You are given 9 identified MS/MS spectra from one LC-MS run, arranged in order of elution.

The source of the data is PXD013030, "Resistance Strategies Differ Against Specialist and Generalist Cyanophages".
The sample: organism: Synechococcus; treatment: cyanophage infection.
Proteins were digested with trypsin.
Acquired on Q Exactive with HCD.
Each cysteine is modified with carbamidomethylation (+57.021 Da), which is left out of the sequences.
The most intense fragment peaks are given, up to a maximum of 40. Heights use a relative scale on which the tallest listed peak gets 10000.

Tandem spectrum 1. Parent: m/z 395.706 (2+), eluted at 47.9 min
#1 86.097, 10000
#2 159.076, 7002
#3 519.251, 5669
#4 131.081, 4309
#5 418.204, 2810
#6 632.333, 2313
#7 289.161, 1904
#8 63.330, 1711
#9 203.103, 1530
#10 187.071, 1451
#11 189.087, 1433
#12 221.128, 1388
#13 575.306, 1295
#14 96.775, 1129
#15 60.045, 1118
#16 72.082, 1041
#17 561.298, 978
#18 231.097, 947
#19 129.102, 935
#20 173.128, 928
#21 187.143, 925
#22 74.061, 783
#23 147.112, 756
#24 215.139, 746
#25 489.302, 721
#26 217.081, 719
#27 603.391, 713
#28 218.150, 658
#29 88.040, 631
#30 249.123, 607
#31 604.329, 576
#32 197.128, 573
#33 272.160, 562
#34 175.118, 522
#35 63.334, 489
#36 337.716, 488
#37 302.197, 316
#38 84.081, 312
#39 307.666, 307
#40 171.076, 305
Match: SALTEGGR
Reliability: 0.99
Intensity explained: 71%; Bond coverage: 5 of 7; Order not fixed by the main ion series: S1-A2
Explained peaks:
* 60.045 = a1
* 74.061 = imm T
* 86.097 = imm L/I
* 131.081 = a2
* 159.076 = b2
* 175.118 = y1
* 187.071 = int EG
* 187.143 = int LT-CO
* 197.128 = int LT-H2O
* 203.103 = int TE-CO
* 215.139 = int LT
* 231.097 = int TE
* 272.160 = b3
* 289.161 = y3
* 307.666 = y6-H2O++
* 418.204 = y4
* 519.251 = y5
* 632.333 = y6

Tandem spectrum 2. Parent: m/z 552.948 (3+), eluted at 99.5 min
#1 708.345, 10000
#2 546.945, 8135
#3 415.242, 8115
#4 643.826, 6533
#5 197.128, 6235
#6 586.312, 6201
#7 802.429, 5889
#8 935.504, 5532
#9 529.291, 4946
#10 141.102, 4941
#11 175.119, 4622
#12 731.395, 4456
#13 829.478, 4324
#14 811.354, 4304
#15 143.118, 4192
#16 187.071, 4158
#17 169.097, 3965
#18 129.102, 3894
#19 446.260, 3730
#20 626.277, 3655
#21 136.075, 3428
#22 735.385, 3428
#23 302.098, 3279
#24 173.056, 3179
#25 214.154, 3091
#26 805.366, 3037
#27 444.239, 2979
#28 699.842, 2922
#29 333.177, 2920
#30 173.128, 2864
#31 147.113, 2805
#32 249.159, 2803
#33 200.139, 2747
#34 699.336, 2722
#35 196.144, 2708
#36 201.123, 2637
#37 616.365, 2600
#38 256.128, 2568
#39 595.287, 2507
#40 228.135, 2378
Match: QLEDNGIQADRLER
Reliability: 0.90
Intensity explained: 32%; Bond coverage: 6 of 13; Order not fixed by the main ion series: Q1-L2, G6-I7, Q8-E13
Explained peaks:
* 175.119 = y1
* 214.154 = a2
* 444.239 = y7++
* 529.291 = y9++
* 546.945 = parent-H2O+++
* 586.312 = y10++
* 643.826 = y11++
* 699.336 = y12-H2O++
* 699.842 = y12-H2O++ isotope
* 708.345 = y12++

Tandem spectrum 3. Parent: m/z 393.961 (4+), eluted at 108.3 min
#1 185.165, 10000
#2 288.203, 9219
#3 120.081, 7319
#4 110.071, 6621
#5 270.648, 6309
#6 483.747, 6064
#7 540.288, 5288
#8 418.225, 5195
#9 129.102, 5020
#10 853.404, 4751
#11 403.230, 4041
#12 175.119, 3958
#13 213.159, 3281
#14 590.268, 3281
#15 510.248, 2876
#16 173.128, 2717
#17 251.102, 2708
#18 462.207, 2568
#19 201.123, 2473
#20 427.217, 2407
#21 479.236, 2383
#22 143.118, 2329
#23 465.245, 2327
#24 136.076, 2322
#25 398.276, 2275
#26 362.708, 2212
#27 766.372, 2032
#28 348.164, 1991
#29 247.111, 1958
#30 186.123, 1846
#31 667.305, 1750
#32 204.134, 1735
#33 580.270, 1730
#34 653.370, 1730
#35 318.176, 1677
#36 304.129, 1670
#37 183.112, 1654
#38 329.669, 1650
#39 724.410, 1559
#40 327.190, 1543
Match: QVHNQLEALHDLR
Reliability: 0.99
Intensity explained: 43%; Bond coverage: 7 of 12; Order not fixed by the main ion series: Q1-N4, Q5-E7
Explained peaks:
* 110.071 = imm H
* 175.119 = y1
* 270.648 = y4++
* 288.203 = y2
* 327.190 = y5++
* 348.164 = b3-NH3
* 362.708 = y6++
* 403.230 = y3
* 418.225 = y7-H2O++
* 462.207 = b4-NH3
* 479.236 = b4
* 540.288 = y4
* 590.268 = b5-NH3
* 653.370 = y5
* 724.410 = y6

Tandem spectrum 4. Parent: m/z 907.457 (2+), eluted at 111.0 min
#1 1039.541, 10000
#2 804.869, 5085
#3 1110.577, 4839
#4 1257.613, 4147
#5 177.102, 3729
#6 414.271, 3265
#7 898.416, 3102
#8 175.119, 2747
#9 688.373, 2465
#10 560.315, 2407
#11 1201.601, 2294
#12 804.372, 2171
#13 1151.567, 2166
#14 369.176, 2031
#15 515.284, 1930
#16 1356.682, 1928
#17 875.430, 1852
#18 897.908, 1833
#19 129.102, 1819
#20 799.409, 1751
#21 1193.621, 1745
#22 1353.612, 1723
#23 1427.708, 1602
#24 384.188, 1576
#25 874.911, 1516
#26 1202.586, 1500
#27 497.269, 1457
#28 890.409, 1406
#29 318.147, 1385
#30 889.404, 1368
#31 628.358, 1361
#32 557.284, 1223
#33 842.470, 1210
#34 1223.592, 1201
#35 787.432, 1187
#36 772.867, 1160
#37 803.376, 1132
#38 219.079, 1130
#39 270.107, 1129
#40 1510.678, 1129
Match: AESVAVM[Oxidation]APAEADAAPVAK
Reliability: 0.90
Intensity explained: 38%; Bond coverage: 6 of 18; Order not fixed by the main ion series: A1-V4, P9-A15, P16-K19
Explained peaks:
* 129.102 = y1-H2O
* 270.107 = b3-H2O
* 318.147 = int AVM[Oxidation]
* 369.176 = b4-H2O
* 414.271 = y4
* 1039.541 = y11
* 1110.577 = y12
* 1193.621 = y13-CH4SO
* 1257.613 = y13
* 1356.682 = y14
* 1427.708 = y15

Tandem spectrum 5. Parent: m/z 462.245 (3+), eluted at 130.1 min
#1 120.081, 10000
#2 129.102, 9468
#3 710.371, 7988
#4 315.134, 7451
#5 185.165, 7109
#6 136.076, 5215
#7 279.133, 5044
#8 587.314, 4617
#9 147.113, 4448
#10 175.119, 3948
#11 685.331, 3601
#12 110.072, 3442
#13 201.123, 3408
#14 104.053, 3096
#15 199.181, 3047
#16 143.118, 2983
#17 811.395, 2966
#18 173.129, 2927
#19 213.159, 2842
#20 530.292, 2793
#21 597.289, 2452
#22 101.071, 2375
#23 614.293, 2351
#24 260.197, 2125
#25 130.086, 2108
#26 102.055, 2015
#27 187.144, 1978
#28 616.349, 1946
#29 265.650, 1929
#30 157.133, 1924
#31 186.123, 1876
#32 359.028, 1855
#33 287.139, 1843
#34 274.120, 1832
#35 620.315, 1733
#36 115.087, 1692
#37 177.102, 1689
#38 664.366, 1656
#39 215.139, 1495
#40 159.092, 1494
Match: HDLTFALGPAGTGK
Reliability: 0.90
Intensity explained: 35%; Bond coverage: 5 of 13; Order not fixed by the main ion series: H1-F5, P9-G13
Explained peaks:
* 110.072 = imm H
* 120.081 = imm F
* 129.102 = y1-H2O
* 130.086 = y1-NH3
* 147.113 = y1
* 186.123 = y2-H2O
* 265.650 = y6++
* 530.292 = y6
* 587.314 = y7
* 614.293 = b5
* 685.331 = b6

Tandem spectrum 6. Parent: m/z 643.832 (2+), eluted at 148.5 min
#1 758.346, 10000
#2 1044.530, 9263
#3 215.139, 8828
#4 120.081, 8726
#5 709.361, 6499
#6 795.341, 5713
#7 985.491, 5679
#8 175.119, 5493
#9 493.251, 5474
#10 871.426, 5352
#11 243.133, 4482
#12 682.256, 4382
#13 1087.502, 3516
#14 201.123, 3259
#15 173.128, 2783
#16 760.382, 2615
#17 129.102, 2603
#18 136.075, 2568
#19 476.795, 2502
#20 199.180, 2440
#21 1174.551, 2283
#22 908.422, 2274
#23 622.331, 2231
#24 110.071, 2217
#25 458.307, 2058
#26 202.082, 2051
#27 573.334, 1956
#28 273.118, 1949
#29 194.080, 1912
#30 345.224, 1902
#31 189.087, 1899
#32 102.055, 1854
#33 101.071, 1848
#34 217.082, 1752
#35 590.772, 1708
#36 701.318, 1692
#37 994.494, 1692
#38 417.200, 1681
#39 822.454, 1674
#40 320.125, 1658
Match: LEGGDELDLGLR
Reliability: 0.90
Intensity explained: 26%; Bond coverage: 5 of 11; Order not fixed by the main ion series: L1-E2, G3-L7, G10-L11
Explained peaks:
* 102.055 = imm E
* 175.119 = y1
* 215.139 = a2
* 243.133 = b2
* 345.224 = y3
* 458.307 = y4
* 573.334 = y5
* 1044.530 = y10

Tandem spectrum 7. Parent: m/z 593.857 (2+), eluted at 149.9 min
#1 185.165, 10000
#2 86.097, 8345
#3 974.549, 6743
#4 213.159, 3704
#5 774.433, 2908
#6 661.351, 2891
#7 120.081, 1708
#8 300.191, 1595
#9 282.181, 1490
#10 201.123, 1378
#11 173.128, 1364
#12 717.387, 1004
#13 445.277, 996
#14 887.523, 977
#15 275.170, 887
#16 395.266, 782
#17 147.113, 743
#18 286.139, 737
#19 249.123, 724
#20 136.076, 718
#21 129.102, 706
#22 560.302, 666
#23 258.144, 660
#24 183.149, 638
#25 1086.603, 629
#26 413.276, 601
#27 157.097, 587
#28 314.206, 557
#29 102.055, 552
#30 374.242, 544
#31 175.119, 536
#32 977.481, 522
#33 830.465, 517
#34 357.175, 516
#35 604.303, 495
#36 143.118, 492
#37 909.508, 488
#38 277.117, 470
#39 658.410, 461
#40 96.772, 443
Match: VISLLTDAVQK
Reliability: 0.99
Intensity explained: 81%; Bond coverage: 9 of 10; Order not fixed by the main ion series: V1-I2
Explained peaks:
* 86.097 = imm L/I
* 129.102 = y1-H2O
* 147.113 = y1
* 173.128 = int IS-CO
* 185.165 = a2
* 201.123 = int IS
* 213.159 = b2
* 258.144 = y2-NH3
* 275.170 = y2
* 282.181 = b3-H2O
* 286.139 = int DAV
* 300.191 = b3
* 314.206 = int ISL
* 374.242 = y3
* 395.266 = b4-H2O
* 413.276 = b4
* 445.277 = y4
* 560.302 = y5
* 661.351 = y6
* 774.433 = y7
* 887.523 = y8
* 974.549 = y9

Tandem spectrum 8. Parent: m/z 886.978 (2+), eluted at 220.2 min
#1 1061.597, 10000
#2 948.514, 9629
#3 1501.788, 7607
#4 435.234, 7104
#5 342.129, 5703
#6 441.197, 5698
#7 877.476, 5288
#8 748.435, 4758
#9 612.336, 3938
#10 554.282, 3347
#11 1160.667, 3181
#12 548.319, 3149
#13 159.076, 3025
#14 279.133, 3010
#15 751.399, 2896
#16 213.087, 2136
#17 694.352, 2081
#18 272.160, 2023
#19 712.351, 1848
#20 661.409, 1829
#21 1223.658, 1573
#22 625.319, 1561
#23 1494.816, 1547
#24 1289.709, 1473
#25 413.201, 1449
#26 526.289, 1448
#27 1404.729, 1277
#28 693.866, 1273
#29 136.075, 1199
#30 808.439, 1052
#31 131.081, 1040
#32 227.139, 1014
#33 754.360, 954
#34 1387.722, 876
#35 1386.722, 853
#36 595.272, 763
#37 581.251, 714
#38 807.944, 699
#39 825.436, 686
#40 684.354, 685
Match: SALPDEVLAESLIRYP
Reliability: 0.99
Intensity explained: 88%; Bond coverage: 13 of 15; Order not fixed by the main ion series: S1-A2, Y15-P16
Explained peaks:
* 131.081 = a2
* 136.075 = imm Y
* 159.076 = b2
* 213.087 = int PD
* 272.160 = b3
* 279.133 = y2
* 342.129 = int PDE
* 435.234 = y3
* 441.197 = int PDEV
* 548.319 = y4
* 554.282 = int PDEVL
* 595.272 = b6-H2O
* 625.319 = int PDEVLA
* 661.409 = y5
* 684.354 = a7
* 693.866 = y12-H2O++
* 712.351 = b7
* 748.435 = y6
* 751.399 = y13++
* 807.944 = y14++
* 808.439 = y14++ isotope
* 825.436 = b8
* 877.476 = y7
* 948.514 = y8
* 1061.597 = y9
* 1160.667 = y10
* 1289.709 = y11
* 1386.722 = y12-H2O
* 1387.722 = y12-H2O isotope
* 1404.729 = y12
* 1494.816 = b14
* 1501.788 = y13

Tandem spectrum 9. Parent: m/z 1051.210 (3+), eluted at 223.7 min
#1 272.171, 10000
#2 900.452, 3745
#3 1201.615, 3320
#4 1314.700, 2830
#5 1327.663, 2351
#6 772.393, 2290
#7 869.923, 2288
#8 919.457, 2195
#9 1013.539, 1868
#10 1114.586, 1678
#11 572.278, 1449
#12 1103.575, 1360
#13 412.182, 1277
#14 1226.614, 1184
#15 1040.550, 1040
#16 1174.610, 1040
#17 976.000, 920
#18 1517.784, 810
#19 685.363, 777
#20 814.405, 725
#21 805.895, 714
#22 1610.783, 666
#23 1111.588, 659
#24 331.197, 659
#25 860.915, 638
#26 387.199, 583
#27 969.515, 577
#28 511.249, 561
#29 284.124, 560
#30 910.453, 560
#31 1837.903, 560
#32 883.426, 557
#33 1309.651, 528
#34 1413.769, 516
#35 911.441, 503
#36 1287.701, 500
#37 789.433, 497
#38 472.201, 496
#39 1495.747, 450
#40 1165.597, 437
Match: VGIASYGAHLAADTPADQVLSTIQSLNADPR
Reliability: 0.99
Intensity explained: 87%; Bond coverage: 18 of 30; Order not fixed by the main ion series: V1-L10, P15-A16, N27-A28, P30-R31
Explained peaks:
* 272.171 = y2
* 284.124 = int PAD
* 387.199 = y3
* 412.182 = int PADQ
* 511.249 = int PADQV
* 572.278 = y5
* 685.363 = y6
* 772.393 = y7
* 805.895 = b17++
* 860.915 = b18-H2O++
* 869.923 = b18++
* 883.426 = y8-NH3
* 900.452 = y8
* 910.453 = b19-H2O++
* 919.457 = b19++
* 969.515 = b10
* 976.000 = b20++
* 1013.539 = y9
* 1040.550 = b11
* 1111.588 = b12
* 1114.586 = y10
* 1201.615 = y11
* 1226.614 = b13
* 1309.651 = b14-H2O
* 1314.700 = y12
* 1327.663 = b14
* 1413.769 = y13
* 1495.747 = b16
* 1610.783 = b17
* 1837.903 = b19